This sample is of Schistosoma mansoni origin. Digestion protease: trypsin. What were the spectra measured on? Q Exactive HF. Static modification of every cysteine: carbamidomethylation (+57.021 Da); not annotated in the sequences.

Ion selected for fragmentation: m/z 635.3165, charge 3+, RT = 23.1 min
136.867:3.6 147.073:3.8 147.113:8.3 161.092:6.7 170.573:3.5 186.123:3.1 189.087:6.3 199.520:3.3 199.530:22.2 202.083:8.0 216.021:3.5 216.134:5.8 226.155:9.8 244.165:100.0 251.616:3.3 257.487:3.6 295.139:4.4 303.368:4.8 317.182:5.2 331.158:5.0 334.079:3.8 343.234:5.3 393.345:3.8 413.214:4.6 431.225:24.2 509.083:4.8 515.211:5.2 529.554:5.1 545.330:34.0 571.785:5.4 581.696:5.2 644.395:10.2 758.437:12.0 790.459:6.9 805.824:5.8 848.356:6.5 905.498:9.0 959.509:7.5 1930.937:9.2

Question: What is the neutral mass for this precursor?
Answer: A neutral mass of 1902.928 Da follows from (m/z − 1.00728) × 3.

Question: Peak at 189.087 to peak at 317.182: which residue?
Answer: Delta = 128.095; match: lysine (K) (residue mass 128.095).

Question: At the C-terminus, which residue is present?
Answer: Lysine, K.

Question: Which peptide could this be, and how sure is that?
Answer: TSKNPTNSDNSNVTTVPK - 99%

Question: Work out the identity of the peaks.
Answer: y1 at 147.11, a2 at 161.09, b2 at 189.09, internal NS at 202.08, internal SK at 216.13, y2-H2O at 226.16, y2 at 244.17, b3 at 317.18, y3 at 343.23, b4-H2O at 413.21, b4 at 431.23, internal PTNSD at 515.21, y5 at 545.33, y6 at 644.40, y7 at 758.44, y9 at 959.51

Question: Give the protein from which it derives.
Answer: Serine/threonine-protein phosphatase 4 regulatory subunit 4-like (A0A5K4F325), residues 646 to 663.